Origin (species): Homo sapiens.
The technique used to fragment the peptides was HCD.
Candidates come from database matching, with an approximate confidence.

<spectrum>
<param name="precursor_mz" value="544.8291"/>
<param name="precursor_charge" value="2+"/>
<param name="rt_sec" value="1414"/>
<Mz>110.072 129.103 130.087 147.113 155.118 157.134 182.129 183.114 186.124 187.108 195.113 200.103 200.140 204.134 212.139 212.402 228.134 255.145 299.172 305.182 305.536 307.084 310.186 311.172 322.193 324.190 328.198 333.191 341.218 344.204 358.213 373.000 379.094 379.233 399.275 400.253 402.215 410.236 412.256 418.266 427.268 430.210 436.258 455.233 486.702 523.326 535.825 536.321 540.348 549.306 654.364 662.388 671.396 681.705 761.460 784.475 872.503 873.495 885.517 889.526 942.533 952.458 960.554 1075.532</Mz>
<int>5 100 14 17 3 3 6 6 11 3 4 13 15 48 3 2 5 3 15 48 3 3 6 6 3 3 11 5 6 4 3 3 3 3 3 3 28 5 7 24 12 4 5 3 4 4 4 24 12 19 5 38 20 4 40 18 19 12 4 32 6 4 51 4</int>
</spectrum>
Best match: KAQVLMLTGK (firm)
Molecular formula: C48H89N13O13S; Calculated mass: 1087.6424 Da; Explained intensity: 80%; Bonds covered: 9 of 9; Neutral mass: 1087.644 Da
Ion assignments:
| m/z | ion |
|---|---|
| 147.113 | y1 |
| 204.134 | y2 |
| 305.182 | y3 |
| 418.266 | y4 |
| 549.306 | y5 |
| 662.388 | y6 |
| 761.460 | y7 |
| 889.526 | y8 |
| 960.554 | y9 |
| 200.140 | b2 |
| 328.198 | b3 |
| 427.268 | b4 |
| 540.348 | b5 |
| 671.396 | b6 |
| 784.475 | b7 |
| 885.517 | b8 |
| 129.103 | y1-H2O |
| 130.087 | y1-NH3 |
| 186.124 | y2-H2O |
| 187.108 | y2-NH3 |
| 400.253 | y4-H2O |
| 436.258 | y8-H2O++ |
| 182.129 | b2-H2O |
| 183.114 | b2-NH3 |
| 310.186 | b3-H2O |
| 311.172 | b3-NH3 |
| 410.236 | b4-NH3 |
| 523.326 | b5-NH3 |
| 654.364 | b6-NH3 |
| 399.275 | a4 |
| 535.825 | precursor-H2O++ |
| 200.103 | internal AQ |
| 228.134 | internal QV |
| 299.172 | internal AQV |
| 341.218 | internal QVL |
| 344.204 | internal VLM |
| 358.213 | internal LML |
| 412.256 | internal AQVL |